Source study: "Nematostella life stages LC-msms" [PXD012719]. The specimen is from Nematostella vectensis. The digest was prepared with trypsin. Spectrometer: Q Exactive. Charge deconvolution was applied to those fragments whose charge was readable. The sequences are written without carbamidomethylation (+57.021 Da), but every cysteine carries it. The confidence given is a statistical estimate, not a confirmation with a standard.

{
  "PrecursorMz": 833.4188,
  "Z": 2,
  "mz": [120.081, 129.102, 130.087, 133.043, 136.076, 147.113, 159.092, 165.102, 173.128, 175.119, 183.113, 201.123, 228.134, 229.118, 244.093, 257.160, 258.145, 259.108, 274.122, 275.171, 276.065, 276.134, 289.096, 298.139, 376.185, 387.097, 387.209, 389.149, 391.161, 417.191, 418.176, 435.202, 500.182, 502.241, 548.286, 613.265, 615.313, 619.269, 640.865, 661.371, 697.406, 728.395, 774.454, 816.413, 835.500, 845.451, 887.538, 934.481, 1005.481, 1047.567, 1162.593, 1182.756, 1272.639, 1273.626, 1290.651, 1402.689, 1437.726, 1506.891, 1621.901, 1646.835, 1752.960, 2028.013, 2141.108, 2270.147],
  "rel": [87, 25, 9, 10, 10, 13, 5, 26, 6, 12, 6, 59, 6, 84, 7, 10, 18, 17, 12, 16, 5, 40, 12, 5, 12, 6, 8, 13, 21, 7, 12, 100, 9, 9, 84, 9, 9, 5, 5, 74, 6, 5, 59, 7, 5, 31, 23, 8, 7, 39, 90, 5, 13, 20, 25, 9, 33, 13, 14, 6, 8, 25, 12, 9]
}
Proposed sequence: VEFQDCLLLLCQK [99%]
Calculated mass: 1664.8266 Da
Precursor mass error: -2.1 ppm
Backbone bonds with an ion: 11 of 12
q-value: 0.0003
Identified fragments:
- Imm-F, 120.081
- y1-H2O, 129.102
- y1-NH3, 130.087
- Imm-C(cam), 133.043
- y1, 147.113
- a2, 201.123
- b2, 229.118
- int. QD, 244.093
- y2-H2O, 257.160
- y2-NH3, 258.145
- int. CL, 274.122
- y2, 275.171
- int. DC, 276.065
- int. FQ, 276.134
- int. CQ, 289.096
- b3, 376.185
- int. CLL, 387.209
- int. DCL, 389.149
- int. FQD, 391.161
- y3-H2O, 417.191
- y3-NH3, 418.176
- y3, 435.202
- y4, 548.286
- b5, 619.269
- y5, 661.371
- y6, 774.454
- y7, 887.538
- y8, 1047.567
- y9, 1162.593
- y10-H2O, 1272.639
- y10-NH3, 1273.626
- y10, 1290.651
- y11, 1437.726